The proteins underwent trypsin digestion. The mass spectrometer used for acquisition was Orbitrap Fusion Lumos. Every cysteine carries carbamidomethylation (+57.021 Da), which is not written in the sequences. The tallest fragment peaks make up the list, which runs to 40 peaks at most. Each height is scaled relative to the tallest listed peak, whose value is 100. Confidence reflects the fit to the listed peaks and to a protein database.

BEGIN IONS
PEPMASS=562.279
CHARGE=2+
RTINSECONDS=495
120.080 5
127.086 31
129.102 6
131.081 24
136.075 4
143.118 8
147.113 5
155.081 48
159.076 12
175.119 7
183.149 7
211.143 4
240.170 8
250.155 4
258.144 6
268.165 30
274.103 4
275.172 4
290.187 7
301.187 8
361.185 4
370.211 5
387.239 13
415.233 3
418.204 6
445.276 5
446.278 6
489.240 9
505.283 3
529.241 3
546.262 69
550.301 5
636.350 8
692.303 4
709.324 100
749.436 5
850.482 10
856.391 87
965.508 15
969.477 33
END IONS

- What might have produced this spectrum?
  {"GPLFYGAGGER": "99%"}

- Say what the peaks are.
  imm. F = 120.080, a2+ = 127.086, imm. Y = 136.075, b2+ = 155.081, y1+ = 175.119, int(PL-CO) = 183.149, int(PL) = 211.143, a3+ = 240.170, b3-H2O+ = 250.155, b3+ = 268.165, y3+ = 361.185, a4+ = 387.239, b4+ = 415.233, y4+ = 418.204, y5+ = 489.240, y6-NH3+ = 529.241, y6+ = 546.262, y7-NH3+ = 692.303, y7+ = 709.324, y8+ = 856.391, y9+ = 969.477

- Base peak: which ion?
  Ion: y7+. m/z: 709.324. Corresponds to the last 7 residues (YGAGGER), charge 1+.

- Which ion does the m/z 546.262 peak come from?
  For m/z 546.262, the assignment is y6+: the last 6 residues (GAGGER), charge 1+.

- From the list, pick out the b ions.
  b2, b3 and b4.

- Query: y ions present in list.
  y1, y3, y4, y5, y6, y7, y8 and y9.